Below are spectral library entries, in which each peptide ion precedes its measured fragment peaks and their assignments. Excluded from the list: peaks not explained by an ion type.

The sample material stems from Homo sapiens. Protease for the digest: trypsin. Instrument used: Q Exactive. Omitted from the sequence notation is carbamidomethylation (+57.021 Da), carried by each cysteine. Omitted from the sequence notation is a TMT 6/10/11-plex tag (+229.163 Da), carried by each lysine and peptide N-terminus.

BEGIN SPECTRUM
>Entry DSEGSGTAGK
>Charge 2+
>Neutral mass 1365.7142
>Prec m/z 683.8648
No. | Ion m/z | norm. int. % | Annotation
1 | 1022.529 | 14 | y9
2 | 991.462 | 6 | b9
3 | 935.491 | 5 | y8
4 | 934.427 | 13 | b8
5 | 863.395 | 16 | b7
6 | 845.386 | 8 | b7-H2O
7 | 835.399 | 10 | a7
8 | 806.456 | 16 | y7
9 | 762.346 | 14 | b6
10 | 749.433 | 7 | y6
11 | 744.337 | 6 | b6-H2O
12 | 705.325 | 16 | b5
13 | 677.331 | 11 | a5
14 | 674.860 | 8 | prec-H2O^2
15 | 662.405 | 10 | y5
16 | 618.293 | 12 | b4
17 | 605.382 | 10 | y4
18 | 561.272 | 29 | b3
19 | 533.277 | 24 | a3
20 | 504.335 | 18 | y3
21 | 433.297 | 30 | y2
22 | 432.229 | 13 | b2
23 | 404.234 | 20 | a2
24 | 376.275 | 14 | y1
25 | 345.197 | 55 | b1
26 | 230.170 | 100 | whole tag
27 | 102.055 | 3 | imm. E
END SPECTRUM
Confidence: almost certain

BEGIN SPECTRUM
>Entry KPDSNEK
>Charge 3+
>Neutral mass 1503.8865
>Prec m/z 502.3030
No. | Ion m/z | norm. int. % | Annotation
1 | 1129.624 | 3 | b6
2 | 918.470 | 31 | y6
3 | 821.423 | 3 | y5
4 | 799.508 | 50 | b3
5 | 706.392 | 25 | y4
6 | 619.363 | 3 | y3
7 | 587.427 | 7 | b1
8 | 559.433 | 53 | a1
9 | 505.319 | 8 | y2
10 | 496.632 | 3 | prec-NH3^3
11 | 487.308 | 2 | y2-H2O
12 | 376.276 | 26 | y1
13 | 294.217 | 16 | b1^2
14 | 230.170 | 100 | whole tag
15 | 213.087 | 4 | internal-PD
END SPECTRUM
Confidence: almost certain

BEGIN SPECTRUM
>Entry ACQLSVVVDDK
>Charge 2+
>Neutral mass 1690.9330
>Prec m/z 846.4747
No. | Ion m/z | norm. int. % | Annotation
1 | 1316.672 | 4 | b10
2 | 1201.640 | 4 | b9
3 | 1103.659 | 4 | y8
4 | 990.572 | 5 | y7
5 | 987.554 | 16 | b7
6 | 888.485 | 16 | b6
7 | 870.474 | 7 | b6-H2O
8 | 860.491 | 7 | a6
9 | 804.470 | 9 | y5
10 | 789.416 | 38 | b5
11 | 771.406 | 13 | b5-H2O
12 | 761.421 | 6 | a5
13 | 705.403 | 10 | y4
14 | 702.384 | 20 | b4
15 | 674.389 | 14 | a4
16 | 606.331 | 9 | y3
17 | 589.298 | 34 | b3
18 | 561.303 | 18 | a3
19 | 491.304 | 23 | y2
20 | 461.239 | 19 | b2
21 | 433.244 | 8 | a2
22 | 402.182 | 4 | internal-CQL
23 | 376.276 | 42 | y1
24 | 301.208 | 20 | b1
25 | 289.097 | 8 | internal-CQ
26 | 273.213 | 14 | a1
27 | 230.170 | 100 | whole tag
END SPECTRUM
Confidence: almost certain

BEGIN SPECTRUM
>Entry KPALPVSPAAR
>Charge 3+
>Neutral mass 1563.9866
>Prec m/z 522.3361
No. | Ion m/z | norm. int. % | Annotation
1 | 1151.757 | 13 | b7
2 | 978.579 | 43 | y10
3 | 881.521 | 4 | y9
4 | 868.602 | 33 | b4
5 | 840.608 | 39 | a4
6 | 810.480 | 3 | y8
7 | 755.519 | 50 | b3
8 | 727.523 | 45 | a3
9 | 697.400 | 49 | y7
10 | 680.370 | 3 | y7-NH3
11 | 600.346 | 8 | y6
12 | 587.428 | 42 | b1
13 | 567.373 | 10 | b7-H2O^2
14 | 559.433 | 76 | a1
15 | 532.865 | 12 | b6^2
16 | 501.276 | 15 | y5
17 | 414.244 | 11 | y4
18 | 397.219 | 10 | y4-NH3
19 | 342.744 | 8 | b2^2
20 | 284.161 | 8 | internal-PVS
21 | 282.181 | 3 | internal-PAL
22 | 256.128 | 6 | internal-SPA
23 | 240.134 | 3 | internal-PAA
24 | 230.170 | 100 | whole tag
25 | 229.129 | 3 | y2-NH3
26 | 175.119 | 38 | y1
27 | 169.097 | 17 | internal-PA
28 | 141.102 | 8 | internal-PA-CO
END SPECTRUM
Confidence: almost certain